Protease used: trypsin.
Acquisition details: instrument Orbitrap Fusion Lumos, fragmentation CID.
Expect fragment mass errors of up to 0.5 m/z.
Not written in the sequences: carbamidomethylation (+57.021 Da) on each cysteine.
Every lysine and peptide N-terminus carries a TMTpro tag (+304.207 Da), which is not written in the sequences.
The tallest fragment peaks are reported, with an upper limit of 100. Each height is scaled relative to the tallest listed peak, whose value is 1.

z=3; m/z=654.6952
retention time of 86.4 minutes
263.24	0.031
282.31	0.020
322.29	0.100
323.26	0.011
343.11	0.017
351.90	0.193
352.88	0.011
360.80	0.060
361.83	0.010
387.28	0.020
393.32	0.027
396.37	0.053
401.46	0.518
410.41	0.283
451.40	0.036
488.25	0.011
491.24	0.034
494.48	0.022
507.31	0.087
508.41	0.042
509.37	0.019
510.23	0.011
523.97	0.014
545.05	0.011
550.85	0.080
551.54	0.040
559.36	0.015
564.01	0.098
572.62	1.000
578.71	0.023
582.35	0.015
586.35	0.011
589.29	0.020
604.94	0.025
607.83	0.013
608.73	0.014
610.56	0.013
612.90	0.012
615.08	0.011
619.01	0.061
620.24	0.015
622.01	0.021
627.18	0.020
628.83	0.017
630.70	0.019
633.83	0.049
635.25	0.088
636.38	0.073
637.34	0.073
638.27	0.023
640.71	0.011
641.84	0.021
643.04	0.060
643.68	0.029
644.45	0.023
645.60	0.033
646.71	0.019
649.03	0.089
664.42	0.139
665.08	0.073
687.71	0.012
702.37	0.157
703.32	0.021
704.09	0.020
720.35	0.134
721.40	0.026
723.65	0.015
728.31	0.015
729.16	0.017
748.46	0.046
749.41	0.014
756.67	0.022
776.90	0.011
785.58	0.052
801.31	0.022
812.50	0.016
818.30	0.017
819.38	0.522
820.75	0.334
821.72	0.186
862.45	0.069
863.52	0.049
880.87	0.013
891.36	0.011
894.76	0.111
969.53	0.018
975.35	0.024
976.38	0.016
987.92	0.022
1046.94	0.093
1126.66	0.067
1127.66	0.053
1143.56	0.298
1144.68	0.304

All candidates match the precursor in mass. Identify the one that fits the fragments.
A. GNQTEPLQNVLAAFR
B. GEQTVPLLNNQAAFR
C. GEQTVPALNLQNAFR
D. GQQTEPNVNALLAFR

Option C.

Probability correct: 0.99
Annotation: 322.29 (y2), 393.32 (y3), 410.41 (b5++), 491.24 (b2), 494.48 (b7++), 507.31 (y4), 550.85 (b8++), 564.01 (y10-NH3++), 572.62 (y10++), 622.01 (y11++), 635.25 (y5), 649.03 (p-H2O+++), 664.42 (b10++), 702.37 (b4-H2O), 720.35 (b4), 721.40 (b4 isotope), 748.46 (y6), 749.41 (y6 isotope), 785.58 (b12++), 819.38 (b5), 820.75 (b13++), 862.45 (y7), 863.52 (y7 isotope), 894.76 (b14++), 1143.56 (y10)